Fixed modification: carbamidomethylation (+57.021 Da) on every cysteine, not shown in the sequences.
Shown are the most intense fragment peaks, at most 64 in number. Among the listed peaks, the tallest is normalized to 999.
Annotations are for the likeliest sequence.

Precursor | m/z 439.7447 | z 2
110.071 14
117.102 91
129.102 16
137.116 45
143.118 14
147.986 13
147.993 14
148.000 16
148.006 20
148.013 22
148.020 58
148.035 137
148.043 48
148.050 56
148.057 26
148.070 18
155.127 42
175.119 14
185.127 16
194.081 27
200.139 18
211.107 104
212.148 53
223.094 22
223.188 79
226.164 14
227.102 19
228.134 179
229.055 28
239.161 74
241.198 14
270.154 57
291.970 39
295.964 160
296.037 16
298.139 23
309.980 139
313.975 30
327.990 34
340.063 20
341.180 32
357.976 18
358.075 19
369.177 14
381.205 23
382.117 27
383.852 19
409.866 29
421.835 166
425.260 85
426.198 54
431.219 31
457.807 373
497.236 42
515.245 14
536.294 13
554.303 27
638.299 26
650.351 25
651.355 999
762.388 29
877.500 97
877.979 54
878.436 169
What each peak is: y1-H2O+ = 137.116 | y1+ = 155.127 | a2+ = 200.139 | b2-NH3+ = 211.107 | y2+ = 226.164 | b2+ = 228.134 | PEA internal = 298.139 | y7-H2O++ = 381.205 | y4+ = 425.260 | QPEA internal = 426.198 | PEAQA internal = 497.236 | y5-H2O+ = 536.294 | y5+ = 554.303 | y6+ = 651.355 | y7-NH3+ = 762.388
Candidates, best first:
* VQPEAQAK[+8.0142]	very high, 99%
Mods: a heavy SILAC label on K8 | Formula: C31[13C]6H63N9[15N]2O13 | Calculated mass: 877.4749 Da | Precursor error: -0.0 ppm | Source protein: Proteasome activator complex subunit 1 (PSME1, Q06323) | Location: 6-13 | Order not shown by the fragments: V1-Q2, A5-Q6

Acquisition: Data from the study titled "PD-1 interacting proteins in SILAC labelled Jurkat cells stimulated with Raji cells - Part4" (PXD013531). The sample originates from Homo sapiens. Recorded for this sample: strain: Jurkat T cells with heavy-labelled Raji B cells; material: PD-1-OST affinity-purified complexes from cell lysate; extract: Strep-Tactin affinity purification. The digest was prepared with trypsin. Data acquired on Orbitrap Fusion Lumos. The peak lists were processed by MaxQuant, which moves fragments of known charge to their 1+ m/z.